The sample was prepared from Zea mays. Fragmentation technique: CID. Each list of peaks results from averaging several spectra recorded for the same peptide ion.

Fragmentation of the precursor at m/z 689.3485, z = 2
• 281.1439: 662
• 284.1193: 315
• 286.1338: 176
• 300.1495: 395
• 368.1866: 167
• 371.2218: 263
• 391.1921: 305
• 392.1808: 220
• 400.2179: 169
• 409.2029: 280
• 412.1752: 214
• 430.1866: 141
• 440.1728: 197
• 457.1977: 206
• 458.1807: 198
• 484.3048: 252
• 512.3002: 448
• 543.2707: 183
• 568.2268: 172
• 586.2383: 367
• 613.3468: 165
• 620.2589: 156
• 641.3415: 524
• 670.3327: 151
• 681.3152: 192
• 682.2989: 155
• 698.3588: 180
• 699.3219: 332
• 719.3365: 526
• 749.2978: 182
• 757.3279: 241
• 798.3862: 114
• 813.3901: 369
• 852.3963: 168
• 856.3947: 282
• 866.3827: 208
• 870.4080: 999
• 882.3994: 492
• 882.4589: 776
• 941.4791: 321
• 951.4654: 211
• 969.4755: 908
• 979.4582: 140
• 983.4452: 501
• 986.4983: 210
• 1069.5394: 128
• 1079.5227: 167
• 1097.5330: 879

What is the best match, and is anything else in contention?
1. IGEVIEGDGVQYV | 99%

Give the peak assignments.
* 281.1439 = y_2
* 286.1338 = int GEV
* 300.1495 = b_3
* 391.1921 = y_3-H2O
* 409.2029 = y_3
* 484.3048 = a_5
* 512.3002 = b_5
* 613.3468 = a_6
* 641.3415 = b_6
* 698.3588 = b_7
* 813.3901 = b_8
* 852.3963 = b_9-H2O
* 866.3827 = y_8
* 870.4080 = b_9
* 941.4791 = a_10
* 951.4654 = b_10-H2O
* 969.4755 = b_10
* 979.4582 = y_9
* 1069.5394 = a_11
* 1079.5227 = b_11-H2O
* 1097.5330 = b_11

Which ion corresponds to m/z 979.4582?
m/z 979.4582 represents y_9, namely the last 9 residues (IEGDGVQYV), charge 1+.

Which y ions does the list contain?
y2, y3, y8 and y9.

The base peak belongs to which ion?
m/z 870.4080 is labelled b_9, which refers to the first 9 residues (IGEVIEGDG), charge 1+.

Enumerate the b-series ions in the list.
b3, b5, b6, b7, b8, b9, b10 and b11.